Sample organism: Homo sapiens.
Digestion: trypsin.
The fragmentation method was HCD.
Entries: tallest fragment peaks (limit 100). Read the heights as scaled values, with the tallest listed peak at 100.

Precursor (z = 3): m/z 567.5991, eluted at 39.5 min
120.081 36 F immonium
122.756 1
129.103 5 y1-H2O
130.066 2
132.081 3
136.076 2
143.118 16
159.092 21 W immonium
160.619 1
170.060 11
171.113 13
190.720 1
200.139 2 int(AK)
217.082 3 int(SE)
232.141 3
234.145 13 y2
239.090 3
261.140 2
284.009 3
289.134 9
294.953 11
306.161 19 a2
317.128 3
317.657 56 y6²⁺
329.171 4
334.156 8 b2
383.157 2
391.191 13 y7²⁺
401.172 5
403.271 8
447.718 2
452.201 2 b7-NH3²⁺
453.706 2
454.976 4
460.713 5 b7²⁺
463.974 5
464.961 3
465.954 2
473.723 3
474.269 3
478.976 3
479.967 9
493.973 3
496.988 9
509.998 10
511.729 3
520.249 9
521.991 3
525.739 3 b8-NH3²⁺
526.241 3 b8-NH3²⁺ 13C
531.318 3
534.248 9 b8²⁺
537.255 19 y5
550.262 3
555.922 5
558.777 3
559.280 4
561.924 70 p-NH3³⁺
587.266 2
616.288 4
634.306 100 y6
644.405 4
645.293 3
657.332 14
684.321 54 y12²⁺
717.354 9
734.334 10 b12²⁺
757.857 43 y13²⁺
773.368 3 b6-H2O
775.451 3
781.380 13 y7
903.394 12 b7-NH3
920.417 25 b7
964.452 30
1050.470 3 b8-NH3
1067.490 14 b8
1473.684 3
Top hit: WFAKEEEFPSSESK
Confidence in the match: 90%
Not ruled out: -
Molecular formula: C78H109N17O26; Calculated monoisotopic mass: 1699.7730 Da; Matched intensity: 68%; Residues whose order the peaks leave open: A3-E7, S10-E12, S13-K14